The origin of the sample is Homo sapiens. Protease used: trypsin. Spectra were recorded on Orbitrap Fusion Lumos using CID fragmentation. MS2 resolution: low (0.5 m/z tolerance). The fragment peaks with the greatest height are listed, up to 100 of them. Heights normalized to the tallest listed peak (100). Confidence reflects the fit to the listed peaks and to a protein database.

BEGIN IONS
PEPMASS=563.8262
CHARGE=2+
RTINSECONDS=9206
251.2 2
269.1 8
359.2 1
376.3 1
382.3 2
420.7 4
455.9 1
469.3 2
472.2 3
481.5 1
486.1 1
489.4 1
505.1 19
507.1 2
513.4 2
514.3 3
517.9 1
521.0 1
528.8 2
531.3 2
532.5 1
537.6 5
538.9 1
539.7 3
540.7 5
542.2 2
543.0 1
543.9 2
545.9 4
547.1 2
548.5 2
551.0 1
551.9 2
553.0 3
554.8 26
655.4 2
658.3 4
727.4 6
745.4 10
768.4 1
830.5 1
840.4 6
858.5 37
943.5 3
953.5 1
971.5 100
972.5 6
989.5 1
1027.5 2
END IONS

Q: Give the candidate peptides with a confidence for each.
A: (tmt)-ELWSLLH
Confidence: secure, 99%

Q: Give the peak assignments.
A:
269.1,y2
382.3,y3
469.3,y4
472.2,b2
554.8,precursor-H2O 2+
658.3,b3
727.4,b4-H2O
745.4,b4
840.4,b5-H2O
858.5,b5
943.5,a6
971.5,b6
972.5,b6 isotope

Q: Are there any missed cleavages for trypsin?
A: No, none.

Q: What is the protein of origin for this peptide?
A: Chromodomain-helicase-DNA-binding protein 1 (CHD1, O14646), residues 652 to 658 (other genes whose proteins hold it: 1).